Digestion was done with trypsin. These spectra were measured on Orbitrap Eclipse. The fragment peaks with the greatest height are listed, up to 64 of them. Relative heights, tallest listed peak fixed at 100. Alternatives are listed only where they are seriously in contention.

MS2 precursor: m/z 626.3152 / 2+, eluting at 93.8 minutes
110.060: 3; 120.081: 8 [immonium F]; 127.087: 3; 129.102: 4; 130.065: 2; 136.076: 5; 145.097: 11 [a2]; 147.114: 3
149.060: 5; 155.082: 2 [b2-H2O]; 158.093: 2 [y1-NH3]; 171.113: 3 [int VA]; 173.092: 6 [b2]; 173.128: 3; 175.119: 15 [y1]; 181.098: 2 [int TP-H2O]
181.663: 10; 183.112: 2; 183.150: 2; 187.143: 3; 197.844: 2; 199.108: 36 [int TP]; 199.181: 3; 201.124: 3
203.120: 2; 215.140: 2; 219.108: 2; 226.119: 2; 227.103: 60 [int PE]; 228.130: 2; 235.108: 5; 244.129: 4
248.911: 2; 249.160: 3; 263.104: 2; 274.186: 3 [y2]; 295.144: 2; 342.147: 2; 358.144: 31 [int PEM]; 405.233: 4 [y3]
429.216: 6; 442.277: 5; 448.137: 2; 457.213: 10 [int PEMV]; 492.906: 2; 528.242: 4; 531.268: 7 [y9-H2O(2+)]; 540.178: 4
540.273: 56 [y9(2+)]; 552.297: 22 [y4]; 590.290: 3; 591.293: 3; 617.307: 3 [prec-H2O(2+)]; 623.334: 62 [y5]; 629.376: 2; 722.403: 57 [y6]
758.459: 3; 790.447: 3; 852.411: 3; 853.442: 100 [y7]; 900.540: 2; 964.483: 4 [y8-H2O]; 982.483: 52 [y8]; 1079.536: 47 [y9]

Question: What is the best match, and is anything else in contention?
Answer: ATPEMVAFMVR (99%)

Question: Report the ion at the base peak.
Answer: The peak at m/z 853.442 is y7: the last 7 residues (MVAFMVR), charge 1+.

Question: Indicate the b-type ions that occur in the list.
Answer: b2.